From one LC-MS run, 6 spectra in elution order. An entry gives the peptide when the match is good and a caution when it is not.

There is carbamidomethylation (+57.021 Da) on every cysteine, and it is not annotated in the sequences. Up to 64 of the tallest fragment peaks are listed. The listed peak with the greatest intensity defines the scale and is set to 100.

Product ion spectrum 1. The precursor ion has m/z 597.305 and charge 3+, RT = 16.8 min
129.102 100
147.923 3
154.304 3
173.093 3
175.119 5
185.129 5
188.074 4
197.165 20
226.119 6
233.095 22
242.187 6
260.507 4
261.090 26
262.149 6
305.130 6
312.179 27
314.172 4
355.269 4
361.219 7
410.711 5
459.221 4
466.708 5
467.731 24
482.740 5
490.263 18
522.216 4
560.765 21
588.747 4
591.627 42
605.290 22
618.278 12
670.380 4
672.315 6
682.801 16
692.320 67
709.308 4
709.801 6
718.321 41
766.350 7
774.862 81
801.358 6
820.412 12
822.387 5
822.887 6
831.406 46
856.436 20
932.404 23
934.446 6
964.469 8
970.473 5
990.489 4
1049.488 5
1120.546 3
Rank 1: not identified

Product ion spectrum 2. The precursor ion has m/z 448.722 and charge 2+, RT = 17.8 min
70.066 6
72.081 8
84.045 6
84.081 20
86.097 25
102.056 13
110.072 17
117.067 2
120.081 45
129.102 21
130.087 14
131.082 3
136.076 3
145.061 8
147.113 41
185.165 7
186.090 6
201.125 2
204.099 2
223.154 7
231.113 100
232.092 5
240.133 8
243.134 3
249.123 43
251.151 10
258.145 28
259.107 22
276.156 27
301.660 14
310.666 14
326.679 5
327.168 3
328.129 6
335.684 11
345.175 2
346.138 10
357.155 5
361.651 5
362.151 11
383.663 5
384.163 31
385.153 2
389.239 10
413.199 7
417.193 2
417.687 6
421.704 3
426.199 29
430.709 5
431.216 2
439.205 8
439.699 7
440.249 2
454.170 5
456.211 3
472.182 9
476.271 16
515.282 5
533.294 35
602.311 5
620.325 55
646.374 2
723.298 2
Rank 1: EFSGSIEK 98%
Mods: none
Chemical formula: C39H61N9O15
Theoretical neutral mass: 895.4287 Da
Backbone bonds with an ion: 6 of 7
Stretches of unproven order: E1-F2
Peak labels: imm E-H2O = 84.045, imm K-NH3 = 84.081, imm L/I = 86.097, a1 = 102.056, int. SG-CO = 117.067, imm F = 120.081, y1-H2O = 129.102, y1-NH3 = 130.087, int. SG = 145.061, y1 = 147.113, int. SI = 201.125, int. SGS = 232.092, int. IE = 243.134, a2 = 249.123, y2-H2O = 258.145, b2-H2O = 259.107, y2 = 276.156, y6-H2O++ = 301.660, y6++ = 310.666, int. SGSI = 345.175, b3-H2O = 346.138, y3 = 389.239, y4 = 476.271, y5-H2O = 515.282, y5 = 533.294, y6-H2O = 602.311, y6 = 620.325

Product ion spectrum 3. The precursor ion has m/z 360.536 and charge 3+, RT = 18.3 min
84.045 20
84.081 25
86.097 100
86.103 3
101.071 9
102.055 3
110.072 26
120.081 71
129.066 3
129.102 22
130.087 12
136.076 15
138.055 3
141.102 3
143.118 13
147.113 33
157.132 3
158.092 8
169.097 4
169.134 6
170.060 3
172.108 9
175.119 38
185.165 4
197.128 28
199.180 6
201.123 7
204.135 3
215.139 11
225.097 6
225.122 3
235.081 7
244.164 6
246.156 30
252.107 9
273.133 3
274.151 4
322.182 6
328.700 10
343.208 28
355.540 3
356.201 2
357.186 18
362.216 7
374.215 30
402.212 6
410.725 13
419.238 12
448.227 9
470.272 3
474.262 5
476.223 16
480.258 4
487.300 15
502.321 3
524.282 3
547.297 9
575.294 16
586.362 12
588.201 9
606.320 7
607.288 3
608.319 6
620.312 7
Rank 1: ELNHVLQAR 99%
Mods: none
Chemical formula: C46H78N16O14
Theoretical neutral mass: 1078.5883 Da
Backbone bonds with an ion: 7 of 8
Stretches of unproven order: E1-L2
Peak labels: imm E-H2O = 84.045, imm L/I = 86.097, imm Q = 101.071, a1 = 102.055, imm H = 110.072, y1-NH3 = 158.092, y1 = 175.119, a2 = 215.139, b2-H2O = 225.122, y2 = 246.156, int. NH = 252.107, y3-H2O = 356.201, y3-NH3 = 357.186, y6++ = 362.216, y3 = 374.215, y7-NH3++ = 410.725, y7++ = 419.238, y4-NH3 = 470.272, b4-H2O = 476.223, y4 = 487.300, b5-H2O = 575.294, y5 = 586.362

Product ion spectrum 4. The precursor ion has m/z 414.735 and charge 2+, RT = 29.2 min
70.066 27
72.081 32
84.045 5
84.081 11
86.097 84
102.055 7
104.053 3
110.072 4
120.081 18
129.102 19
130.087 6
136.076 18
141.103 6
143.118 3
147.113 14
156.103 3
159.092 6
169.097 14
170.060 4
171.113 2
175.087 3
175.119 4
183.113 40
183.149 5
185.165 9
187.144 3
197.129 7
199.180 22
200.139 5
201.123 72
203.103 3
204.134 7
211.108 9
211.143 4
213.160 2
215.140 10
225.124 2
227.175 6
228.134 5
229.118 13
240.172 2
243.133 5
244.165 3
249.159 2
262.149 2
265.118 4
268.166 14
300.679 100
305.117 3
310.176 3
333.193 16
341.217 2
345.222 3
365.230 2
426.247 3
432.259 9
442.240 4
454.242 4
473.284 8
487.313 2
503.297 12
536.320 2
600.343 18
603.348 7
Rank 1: EVPAVWK 85%
Mods: none
Chemical formula: C40H61N9O10
Theoretical neutral mass: 827.4541 Da
Backbone bonds with an ion: 5 of 6
Stretches of unproven order: E1-V2
Peak labels: imm P = 70.066, imm V = 72.081, imm E-H2O = 84.045, imm K-NH3 = 84.081, a1 = 102.055, y1-H2O = 129.102, y1-NH3 = 130.087, int. PA-CO = 141.103, int. AV-CO = 143.118, y1 = 147.113, imm W = 159.092, int. PA = 169.097, int. AV = 171.113, int. VP = 197.129, a2 = 201.123, b2-H2O = 211.108, b2 = 229.118, int. VPA = 268.166, y5++ = 300.679, y2 = 333.193, y3 = 432.259, int. PAVW = 454.242, y4 = 503.297

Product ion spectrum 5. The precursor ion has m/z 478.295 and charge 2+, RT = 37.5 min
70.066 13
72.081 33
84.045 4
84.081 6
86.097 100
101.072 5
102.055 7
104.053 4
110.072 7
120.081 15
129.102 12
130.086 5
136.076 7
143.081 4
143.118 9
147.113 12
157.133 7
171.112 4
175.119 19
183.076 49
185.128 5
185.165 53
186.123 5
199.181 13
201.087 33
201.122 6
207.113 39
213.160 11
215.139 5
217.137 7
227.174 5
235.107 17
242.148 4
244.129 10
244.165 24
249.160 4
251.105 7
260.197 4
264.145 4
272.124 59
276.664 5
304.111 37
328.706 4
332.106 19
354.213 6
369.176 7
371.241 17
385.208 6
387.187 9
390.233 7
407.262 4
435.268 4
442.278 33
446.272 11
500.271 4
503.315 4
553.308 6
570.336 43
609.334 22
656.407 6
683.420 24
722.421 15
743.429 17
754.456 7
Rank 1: not identified

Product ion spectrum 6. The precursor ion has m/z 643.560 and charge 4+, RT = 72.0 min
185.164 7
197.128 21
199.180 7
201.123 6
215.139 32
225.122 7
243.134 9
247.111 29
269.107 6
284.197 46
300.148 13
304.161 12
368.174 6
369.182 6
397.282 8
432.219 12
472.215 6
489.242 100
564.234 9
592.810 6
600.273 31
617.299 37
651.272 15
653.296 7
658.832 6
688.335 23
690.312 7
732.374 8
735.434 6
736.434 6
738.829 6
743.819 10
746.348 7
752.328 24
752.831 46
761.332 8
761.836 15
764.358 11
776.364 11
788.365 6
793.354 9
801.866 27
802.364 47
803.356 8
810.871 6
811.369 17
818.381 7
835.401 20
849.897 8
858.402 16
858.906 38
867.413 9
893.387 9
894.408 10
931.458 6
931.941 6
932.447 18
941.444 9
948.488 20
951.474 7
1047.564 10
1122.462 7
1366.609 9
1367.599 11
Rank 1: not identified

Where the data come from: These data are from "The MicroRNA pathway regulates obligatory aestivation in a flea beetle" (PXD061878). In terms of species, the sample is from Psylliodes chrysocephalus. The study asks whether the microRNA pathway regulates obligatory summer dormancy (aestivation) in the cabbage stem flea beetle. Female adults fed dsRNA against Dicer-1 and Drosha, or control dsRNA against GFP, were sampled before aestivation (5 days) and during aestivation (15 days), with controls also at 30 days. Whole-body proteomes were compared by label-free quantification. Protease used: trypsin. Instrument = Q Exactive; fragmentation = HCD.